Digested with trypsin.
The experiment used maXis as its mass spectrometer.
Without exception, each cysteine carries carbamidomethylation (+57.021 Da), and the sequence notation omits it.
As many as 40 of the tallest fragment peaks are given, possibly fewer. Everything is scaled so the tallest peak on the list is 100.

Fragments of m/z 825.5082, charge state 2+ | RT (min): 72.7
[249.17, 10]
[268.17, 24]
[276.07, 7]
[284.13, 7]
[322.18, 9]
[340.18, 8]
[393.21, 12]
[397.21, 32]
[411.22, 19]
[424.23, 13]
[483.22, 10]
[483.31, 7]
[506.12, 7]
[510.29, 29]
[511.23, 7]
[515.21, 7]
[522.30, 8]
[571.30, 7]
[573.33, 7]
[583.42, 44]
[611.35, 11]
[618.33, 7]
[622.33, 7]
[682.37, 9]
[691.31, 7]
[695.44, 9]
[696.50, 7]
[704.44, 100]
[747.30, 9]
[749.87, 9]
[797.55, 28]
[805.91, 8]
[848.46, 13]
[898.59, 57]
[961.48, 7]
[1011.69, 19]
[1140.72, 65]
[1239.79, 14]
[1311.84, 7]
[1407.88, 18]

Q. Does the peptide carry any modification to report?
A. No.

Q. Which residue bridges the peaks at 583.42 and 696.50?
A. The difference is 113.08, which corresponds to leucine or isoleucine (L/I), residue mass 113.08.

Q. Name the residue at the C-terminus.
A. Lysine, K.

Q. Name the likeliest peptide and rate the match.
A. ELPAVELTTLPLILK - confident

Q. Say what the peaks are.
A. y5 = 583.42, y6 +L = 696.50, y7 +T = 797.55, y8 +T = 898.59, y9 +L = 1011.69, y10 +E = 1140.72, y11 +V = 1239.79, y13 +PA = 1407.88, y13^2 = 704.44, b3 +ELP = 340.18, b4 +A = 411.22, b5 +V = 510.29, y13-18^2 = 695.44, b3-18 = 322.18, b4-18 = 393.21, int. PAV = 268.17, int. PAVE = 397.21

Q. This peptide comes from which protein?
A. Binding protein (SMEK1, F4JC31), residues 133 to 147 (shared; other genes: 3).

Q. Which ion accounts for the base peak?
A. m/z 704.44 = y13^2; the last 13 residues (PAVELTTLPLILK), charge 2+.

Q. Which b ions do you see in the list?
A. b3, b4 and b5.